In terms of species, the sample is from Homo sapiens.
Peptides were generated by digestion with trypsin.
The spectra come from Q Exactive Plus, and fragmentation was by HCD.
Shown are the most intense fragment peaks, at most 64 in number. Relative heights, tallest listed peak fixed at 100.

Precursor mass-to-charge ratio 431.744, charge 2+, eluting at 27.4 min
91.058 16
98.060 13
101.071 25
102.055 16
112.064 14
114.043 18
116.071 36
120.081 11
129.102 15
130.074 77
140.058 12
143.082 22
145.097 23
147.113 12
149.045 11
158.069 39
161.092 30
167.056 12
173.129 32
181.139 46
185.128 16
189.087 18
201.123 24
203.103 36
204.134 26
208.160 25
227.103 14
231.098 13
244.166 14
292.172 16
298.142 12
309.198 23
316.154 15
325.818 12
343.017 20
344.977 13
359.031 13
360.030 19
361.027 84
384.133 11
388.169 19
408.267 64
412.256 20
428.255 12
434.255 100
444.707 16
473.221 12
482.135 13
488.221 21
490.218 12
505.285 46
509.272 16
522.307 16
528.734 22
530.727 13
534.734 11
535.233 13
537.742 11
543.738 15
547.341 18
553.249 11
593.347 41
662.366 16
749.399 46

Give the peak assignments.
208.160 y2 | 434.255 y4 | 547.341 y5 | 662.366 y6 | 749.399 y7 | 201.123 b2 | 316.154 b3 | 298.142 b3-H2O | 173.129 a2 | 102.055 Imm-E

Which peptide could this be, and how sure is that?
  LSDIPEGK[+4.0251] (99%)

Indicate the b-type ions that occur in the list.
b2 and b3.

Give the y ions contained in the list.
y2, y4, y5, y6 and y7.

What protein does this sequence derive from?
Putative cytochrome b-c1 complex subunit Rieske-like protein 1 (UQCRFS1P1, P0C7P4), residues 165 to 172 (shared; other genes: 1).

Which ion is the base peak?
m/z: 434.255 | Ion: y4 | Description: the last 4 residues (PEGK), charge 1+